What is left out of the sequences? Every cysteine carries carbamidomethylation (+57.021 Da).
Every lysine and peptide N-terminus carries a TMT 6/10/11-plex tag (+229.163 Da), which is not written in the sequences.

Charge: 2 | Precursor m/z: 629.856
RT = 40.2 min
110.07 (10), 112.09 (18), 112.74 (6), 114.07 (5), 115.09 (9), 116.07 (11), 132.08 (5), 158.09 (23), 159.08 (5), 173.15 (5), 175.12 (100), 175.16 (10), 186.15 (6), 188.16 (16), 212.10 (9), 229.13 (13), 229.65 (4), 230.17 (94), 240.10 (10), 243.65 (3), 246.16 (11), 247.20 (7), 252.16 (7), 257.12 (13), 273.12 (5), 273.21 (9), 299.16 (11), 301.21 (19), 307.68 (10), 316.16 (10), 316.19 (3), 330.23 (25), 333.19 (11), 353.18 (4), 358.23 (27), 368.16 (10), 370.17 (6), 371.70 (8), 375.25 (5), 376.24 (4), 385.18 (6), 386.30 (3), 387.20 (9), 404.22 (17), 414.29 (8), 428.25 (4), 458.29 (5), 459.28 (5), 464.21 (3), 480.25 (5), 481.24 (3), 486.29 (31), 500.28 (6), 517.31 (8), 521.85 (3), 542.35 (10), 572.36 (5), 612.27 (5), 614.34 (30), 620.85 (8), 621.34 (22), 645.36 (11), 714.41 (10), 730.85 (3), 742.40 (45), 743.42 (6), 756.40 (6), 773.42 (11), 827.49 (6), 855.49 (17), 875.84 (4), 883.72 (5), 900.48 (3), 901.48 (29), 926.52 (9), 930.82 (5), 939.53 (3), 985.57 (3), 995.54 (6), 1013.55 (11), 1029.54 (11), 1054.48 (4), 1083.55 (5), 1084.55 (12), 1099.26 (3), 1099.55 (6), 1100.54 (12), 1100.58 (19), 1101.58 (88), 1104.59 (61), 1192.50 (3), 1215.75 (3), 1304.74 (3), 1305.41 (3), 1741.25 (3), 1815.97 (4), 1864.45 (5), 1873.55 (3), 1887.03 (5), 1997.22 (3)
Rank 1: QQQQLASAR, firm, 99%
Molecular formula: C49[13C]4H92N17[15N]O17
Theoretical neutral mass: 1257.6992 Da
Cleavages seen: 8 of 8
Species: Homo sapiens
Observed mass: 1257.697 Da
Stretches of unproven order: none
Ions assigned: y(1)+ = 175.12, whole tag = 230.17, b(4)+ = 742.40, b(2)+ = 486.29, b(3)+ = 614.34, y(8)+ = 901.48, b(1)+ = 358.23, a(1)+ = 330.23, y(1)-NH3+ = 158.09, parent-NH3++ = 621.34, R-NH3 immonium = 112.09, y(4)+ = 404.22, b(5)+ = 855.49, y(2)-NH3+ = 229.13, int(QQ) = 257.12, y(2)+ = 246.16, y(7)+ = 773.42, y(6)+ = 645.36, b(7)+ = 1013.55, y(3)+ = 333.19, y(3)-NH3+ = 316.16, a(4)+ = 714.41, b(6)+ = 926.52, y(4)-NH3+ = 387.20, parent-H2O++ = 620.85, y(5)+ = 517.31, a(5)+ = 827.49, y(7)-NH3+ = 756.40, y(5)-NH3+ = 500.28, int(QQQ) = 385.18, b(7)-H2O+ = 995.54, int(AS) = 159.08, a(2)+ = 458.29, a(7)+ = 985.57

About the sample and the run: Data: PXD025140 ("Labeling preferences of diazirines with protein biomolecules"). organism=Homo sapiens. Recorded for this sample: strain: SK-N-SH; material: cells; extract: streptavidin enrichment of probe-labelled proteins, tryptic peptides; fraction: fraction 2. For digestion, trypsin was used. The instrument was Orbitrap Fusion, and the fragmentation method was HCD.